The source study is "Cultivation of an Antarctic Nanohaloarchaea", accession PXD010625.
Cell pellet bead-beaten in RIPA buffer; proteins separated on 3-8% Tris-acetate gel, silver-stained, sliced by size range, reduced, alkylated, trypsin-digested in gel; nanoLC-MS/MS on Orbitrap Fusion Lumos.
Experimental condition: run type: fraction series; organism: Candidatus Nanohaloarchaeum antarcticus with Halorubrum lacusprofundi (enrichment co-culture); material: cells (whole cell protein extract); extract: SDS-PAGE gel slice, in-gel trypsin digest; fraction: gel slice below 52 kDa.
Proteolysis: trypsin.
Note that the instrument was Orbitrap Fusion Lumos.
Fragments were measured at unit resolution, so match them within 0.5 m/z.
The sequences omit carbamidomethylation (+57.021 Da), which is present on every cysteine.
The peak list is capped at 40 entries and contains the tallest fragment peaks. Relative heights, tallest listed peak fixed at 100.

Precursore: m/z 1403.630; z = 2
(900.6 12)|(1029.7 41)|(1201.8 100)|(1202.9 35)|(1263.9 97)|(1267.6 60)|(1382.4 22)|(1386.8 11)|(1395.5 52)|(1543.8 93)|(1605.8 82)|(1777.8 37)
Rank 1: SADELRELYADAGVDGDESTITYCR (prob. 60%)
Precursor neutral mass: 2805.245 Da
Fragment annotation:
(900.6 12) y7|(1029.7 41) y8|(1201.8 100) y10|(1202.9 35) y10 M+1|(1263.9 97) b11|(1267.6 60) unassigned|(1382.4 22) unassigned|(1386.8 11) unassigned|(1395.5 52) unassigned|(1543.8 93) y14|(1605.8 82) b15|(1777.8 37) b17